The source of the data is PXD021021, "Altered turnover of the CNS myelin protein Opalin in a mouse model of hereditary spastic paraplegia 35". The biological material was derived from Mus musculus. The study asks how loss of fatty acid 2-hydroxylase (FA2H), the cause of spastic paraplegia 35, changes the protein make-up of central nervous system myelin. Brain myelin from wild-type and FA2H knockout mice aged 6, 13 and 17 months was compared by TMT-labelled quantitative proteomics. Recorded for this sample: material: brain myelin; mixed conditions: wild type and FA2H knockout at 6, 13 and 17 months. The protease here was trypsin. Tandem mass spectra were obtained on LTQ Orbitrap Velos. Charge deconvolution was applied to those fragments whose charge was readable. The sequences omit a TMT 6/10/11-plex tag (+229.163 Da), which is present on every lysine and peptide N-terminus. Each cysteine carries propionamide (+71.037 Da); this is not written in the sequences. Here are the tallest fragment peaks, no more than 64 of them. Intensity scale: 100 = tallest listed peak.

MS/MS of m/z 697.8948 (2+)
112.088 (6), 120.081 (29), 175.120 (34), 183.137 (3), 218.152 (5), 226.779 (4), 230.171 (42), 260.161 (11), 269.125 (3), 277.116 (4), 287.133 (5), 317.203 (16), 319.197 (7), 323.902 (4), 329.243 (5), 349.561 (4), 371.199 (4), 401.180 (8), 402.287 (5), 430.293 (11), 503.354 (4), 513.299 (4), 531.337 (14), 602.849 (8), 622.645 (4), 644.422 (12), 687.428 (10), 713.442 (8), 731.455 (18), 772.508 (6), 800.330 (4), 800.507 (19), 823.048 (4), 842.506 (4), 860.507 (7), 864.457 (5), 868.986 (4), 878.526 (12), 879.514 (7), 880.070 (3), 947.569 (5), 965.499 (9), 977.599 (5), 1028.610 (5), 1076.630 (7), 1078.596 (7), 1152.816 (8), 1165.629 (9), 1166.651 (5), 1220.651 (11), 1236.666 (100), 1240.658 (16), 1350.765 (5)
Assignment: SLTLSFVNER - 99%
Mods: only the fixed ones
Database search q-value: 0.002
Protein: Leucine zipper protein 1 (Luzp1, Q8R4U7)
Residues whose order the peaks leave open: N8-E9
Matched peaks: {"112.09": "immonium R-NH3", "120.08": "immonium F", "175.12": "y1+", "230.17": "cleaved tag", "287.13": "y2-NH3+", "317.20": "b1+", "401.18": "y3-NH3+", "402.29": "a2+", "430.29": "b2+", "531.34": "b3+", "644.42": "b4+", "713.44": "b5-H2O+", "731.46": "b5+", "860.51": "b6-H2O+", "864.46": "y7+", "878.53": "b6+", "965.50": "y8+", "977.60": "b7+", "1078.60": "y9+"}